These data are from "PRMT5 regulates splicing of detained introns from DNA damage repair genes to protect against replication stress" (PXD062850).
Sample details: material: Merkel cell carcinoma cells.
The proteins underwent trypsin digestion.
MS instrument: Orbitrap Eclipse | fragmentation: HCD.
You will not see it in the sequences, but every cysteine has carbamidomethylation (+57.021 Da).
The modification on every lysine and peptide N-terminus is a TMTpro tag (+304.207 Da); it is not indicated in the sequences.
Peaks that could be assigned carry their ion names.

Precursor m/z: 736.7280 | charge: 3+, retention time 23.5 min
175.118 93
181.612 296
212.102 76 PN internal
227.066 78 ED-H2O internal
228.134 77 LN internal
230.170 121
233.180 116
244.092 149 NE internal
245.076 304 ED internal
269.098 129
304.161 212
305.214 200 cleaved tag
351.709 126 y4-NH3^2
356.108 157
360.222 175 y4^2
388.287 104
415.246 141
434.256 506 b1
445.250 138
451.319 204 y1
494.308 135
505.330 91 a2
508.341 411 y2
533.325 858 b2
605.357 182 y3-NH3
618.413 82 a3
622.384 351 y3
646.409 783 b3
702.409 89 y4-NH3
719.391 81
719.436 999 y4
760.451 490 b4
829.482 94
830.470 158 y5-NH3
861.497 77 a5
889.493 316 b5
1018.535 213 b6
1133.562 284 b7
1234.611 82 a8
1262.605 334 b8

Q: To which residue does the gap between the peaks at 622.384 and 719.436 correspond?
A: A gap of 97.052 fits proline (P), residue mass 97.053.

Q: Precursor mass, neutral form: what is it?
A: Result 2207.162 Da; calc: (m/z − 1.00728) × 3.

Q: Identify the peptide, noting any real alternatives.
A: EVLNEEDEVQPNGK
Chance of being right: 99%

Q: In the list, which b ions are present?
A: b1, b2, b3, b4, b5, b6, b7 and b8.

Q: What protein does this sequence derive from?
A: Fatty acid CoA ligase Acsl3 (ACSL3, O95573), residues 109 to 122.

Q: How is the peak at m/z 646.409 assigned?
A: m/z 646.409 represents b3, namely the first 3 residues (EVL), charge 1+.